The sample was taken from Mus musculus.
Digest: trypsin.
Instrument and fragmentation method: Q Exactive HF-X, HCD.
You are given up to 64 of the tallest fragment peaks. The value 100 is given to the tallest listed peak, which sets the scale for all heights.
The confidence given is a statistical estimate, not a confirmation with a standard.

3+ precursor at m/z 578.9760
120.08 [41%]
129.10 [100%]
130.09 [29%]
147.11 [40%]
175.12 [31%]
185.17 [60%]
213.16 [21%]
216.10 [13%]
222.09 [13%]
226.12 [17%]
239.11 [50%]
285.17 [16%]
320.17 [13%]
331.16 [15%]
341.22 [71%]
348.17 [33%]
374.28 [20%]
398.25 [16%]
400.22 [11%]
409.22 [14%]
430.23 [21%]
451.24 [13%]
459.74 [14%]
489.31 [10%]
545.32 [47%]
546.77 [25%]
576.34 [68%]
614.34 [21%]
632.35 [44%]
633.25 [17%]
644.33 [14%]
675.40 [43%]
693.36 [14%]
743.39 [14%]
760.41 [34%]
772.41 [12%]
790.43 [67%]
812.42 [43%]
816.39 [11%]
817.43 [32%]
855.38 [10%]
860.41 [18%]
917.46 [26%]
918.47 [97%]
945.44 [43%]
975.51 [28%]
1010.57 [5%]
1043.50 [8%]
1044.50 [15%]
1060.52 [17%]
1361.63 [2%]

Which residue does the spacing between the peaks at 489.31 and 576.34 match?
The spacing of 87.03 matches serine (S), whose residue mass is 87.03.

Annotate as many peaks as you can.
y1	147.11
y3	374.28
y4	489.31
y5	576.34
y6	675.40
y7	790.43
y9	975.51
b2	285.17
b3	398.25
b4	545.32
b5	632.35
b6	760.41
b7	817.43
b7(2+)	409.22
b9	1060.52
b12	1361.63
y1-H2O	129.10
y1-NH3	130.09
y8-NH3(2+)	451.24
b5-H2O	614.34
b6-NH3	743.39
b7-H2O(2+)	400.22
b9-NH3	1043.50
SQ internal	216.10
SDK internal	331.16
VSDK internal	430.23
Imm-F	120.08

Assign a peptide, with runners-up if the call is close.
- QRLFSQGQDVSDKVK | 99%
Likely also present: IVEQDTMPPK (2+, m/z 579.30): b2 213.16, y3 341.22, y7 816.39, y8 945.44, y9 1044.50